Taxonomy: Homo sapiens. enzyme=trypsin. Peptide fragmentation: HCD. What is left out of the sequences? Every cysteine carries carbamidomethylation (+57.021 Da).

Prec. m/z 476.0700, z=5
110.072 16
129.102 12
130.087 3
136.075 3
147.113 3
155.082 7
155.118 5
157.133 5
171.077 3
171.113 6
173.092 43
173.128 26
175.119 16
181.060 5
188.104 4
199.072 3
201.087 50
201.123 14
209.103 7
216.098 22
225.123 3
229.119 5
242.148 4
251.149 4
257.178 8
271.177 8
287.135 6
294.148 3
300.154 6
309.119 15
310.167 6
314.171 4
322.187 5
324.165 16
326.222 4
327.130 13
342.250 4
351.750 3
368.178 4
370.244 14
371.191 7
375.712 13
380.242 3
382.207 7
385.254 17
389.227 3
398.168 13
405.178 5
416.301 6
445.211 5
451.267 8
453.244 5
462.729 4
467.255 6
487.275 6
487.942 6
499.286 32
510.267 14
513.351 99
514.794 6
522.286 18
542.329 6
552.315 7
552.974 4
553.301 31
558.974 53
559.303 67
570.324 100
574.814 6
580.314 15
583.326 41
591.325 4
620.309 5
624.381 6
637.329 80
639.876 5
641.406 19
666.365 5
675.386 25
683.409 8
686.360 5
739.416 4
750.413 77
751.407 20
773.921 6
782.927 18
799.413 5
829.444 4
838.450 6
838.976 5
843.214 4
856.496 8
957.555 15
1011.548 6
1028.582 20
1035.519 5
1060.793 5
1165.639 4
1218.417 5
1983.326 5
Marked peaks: {"y1 +K": 147.113, "y3 +LR": 416.301, "y4 +P": 513.351, "y4++": 257.178, "y5 +Q": 641.406, "y7 +SQ": 856.496, "y8 +T": 957.555, "y9 +A": 1028.582, "y9++": 514.794, "y10 +H": 1165.639, "y10++": 583.326, "y11++ +L": 639.876, "y12++ +A": 675.386, "y13++ +Q": 739.416, "y14++ +S": 782.927, "y14+++": 522.286, "b3 +KAA": 271.177, "b4 +V": 370.244, "b5 +E": 499.286, "b6 +A": 570.324, "b7 +L": 683.409, "y1-H2O": 129.102, "y1-NH3": 130.087, "y5-NH3": 624.381, "y9-NH3": 1011.548, "y10-NH3++": 574.814, "y14-H2O++": 773.921, "y15-NH3++": 838.450, "b6-H2O": 552.315, "b6-NH3": 553.301, "b15-H2O++": 751.407, "a4": 342.250, "a6": 542.329, "int AT-H2O": 155.082, "int AV": 171.113, "int AT": 173.092, "int QS-CO": 188.104, "int EA": 201.087, "int VE-CO": 201.123, "int HA": 209.103, "int QS": 216.098, "int VE": 229.119, "int LQ": 242.148, "int LH": 251.149, "int SQA": 287.135, "int AVE": 300.154, "int EAL": 314.171, "int ALH": 322.187, "int AAVE": 371.191, "H immonium": 110.072}
Candidate sequences:
1. KAAVEALQSQALHATSQQPLRK isolated at M+1 (0.90)
Mods: none; Elemental formula: C102H175N33O32; Theoretical neutral mass: 2374.3081 Da; Share of listed intensity explained: 56%; Backbone bonds with an ion: 17 of 21; Protein: Septin-8 (SEPTIN8, Q92599); Location: 402-423; Protein's organism: Homo sapiens; Observed mass: 2375.314 Da (M+1 peak); Order taken from the database: K1-A3, S16-Q17, L20-R21